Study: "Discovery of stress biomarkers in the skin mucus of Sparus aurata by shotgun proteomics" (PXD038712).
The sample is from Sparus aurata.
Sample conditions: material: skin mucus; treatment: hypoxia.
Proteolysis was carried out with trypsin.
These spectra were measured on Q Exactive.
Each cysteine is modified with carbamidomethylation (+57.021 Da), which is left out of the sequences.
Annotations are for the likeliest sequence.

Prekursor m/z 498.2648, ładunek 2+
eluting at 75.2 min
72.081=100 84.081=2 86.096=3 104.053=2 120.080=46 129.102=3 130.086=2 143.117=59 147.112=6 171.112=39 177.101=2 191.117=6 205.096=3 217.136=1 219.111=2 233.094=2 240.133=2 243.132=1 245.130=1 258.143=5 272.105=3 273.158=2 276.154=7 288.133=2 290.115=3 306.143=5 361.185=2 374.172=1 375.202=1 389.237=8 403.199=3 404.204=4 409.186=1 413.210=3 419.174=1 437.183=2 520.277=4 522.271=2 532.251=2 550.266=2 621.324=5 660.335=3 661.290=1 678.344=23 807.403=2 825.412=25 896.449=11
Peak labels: y1 (147.112) | y2 (276.154) | y3 (389.237) | y4 (520.277) | y5 (621.324) | y6 (678.344) | y7 (825.412) | y7++ (413.210) | y8 (896.449) | b2 (171.112) | b4 (375.202) | y1-H2O (129.102) | y1-NH3 (130.086) | y2-H2O (258.143) | y6-H2O (660.335) | y7-H2O (807.403) | y7-H2O++ (404.204) | a2 (143.117) | internal FG-CO (177.101) | internal AF-CO (191.117) | internal FG (205.096) | internal ML-CO (217.136) | internal AF (219.111) | internal TM (233.094) | internal LE (243.132) | internal ML (245.130) | internal GTM-H2O (272.105) | internal FGT-H2O (288.133) | internal GTM (290.115) | internal FGT (306.143) | internal MLE (374.172) | internal GTML (403.199) | internal FGTM (437.183) | immonium V (72.081) | immonium K-NH3 (84.081) | immonium L/I (86.096) | immonium M (104.053) | immonium F (120.080)
Peptide: VAFGTMLEK (secure)
Modifications: none | Chemical formula: C45H74N10O13S | Share of listed intensity explained: 96% | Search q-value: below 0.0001 | Source protein: Complement C1q-like protein 4 (LOC115589657, A0A671W0R3) | Position in protein: 39-47 | Taxon: Sparus aurata | Precursor neutral mass: 994.515 Da | Stretches of unproven order: none